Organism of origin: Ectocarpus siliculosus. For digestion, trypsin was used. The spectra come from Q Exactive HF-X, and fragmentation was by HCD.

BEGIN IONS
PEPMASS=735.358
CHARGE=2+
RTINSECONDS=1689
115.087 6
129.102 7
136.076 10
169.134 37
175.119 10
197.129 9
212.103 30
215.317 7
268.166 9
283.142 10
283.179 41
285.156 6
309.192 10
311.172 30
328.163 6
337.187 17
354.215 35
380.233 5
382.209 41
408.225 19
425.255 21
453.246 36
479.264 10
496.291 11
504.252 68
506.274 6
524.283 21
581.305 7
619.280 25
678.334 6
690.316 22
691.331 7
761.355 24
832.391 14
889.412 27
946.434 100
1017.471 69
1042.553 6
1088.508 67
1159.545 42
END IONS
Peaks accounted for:
mz,ion
175.119,y1 +R
504.252,y6
619.280,y7 +N[Deamidated]
690.316,y8 +A
761.355,y9 +A
832.391,y10 +A
889.412,y11 +G
946.434,y12 +G
1017.471,y13 +A
1088.508,y14 +A
1159.545,y15 +A
678.334,y17^2+ +PV
212.103,b3 +GGP
311.172,b4 +V
382.209,b5 +A
453.246,b6 +A
524.283,b7 +A
581.305,b8 +G
506.274,b7-H2O
283.179,a4
354.215,a5
496.291,a7
169.134,int. PV-CO
197.129,int. PV
268.166,int. PVA
Best candidate: GGPVAAAGGAAAN[Deamidated]GGSGAR, 99%
PTMs: deamidation on N13
Molecular formula: C58H96N22O23
Calculated monoisotopic mass: 1468.7019 Da
Intensity explained: 84%
Cleavages seen: 13 of 18
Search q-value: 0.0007
Protein match: Uncharacterized protein (Esi_0159_0041, D7FLE5)
Protein positions: 115-133
Species: Ectocarpus siliculosus
Order taken from the database: G14-A18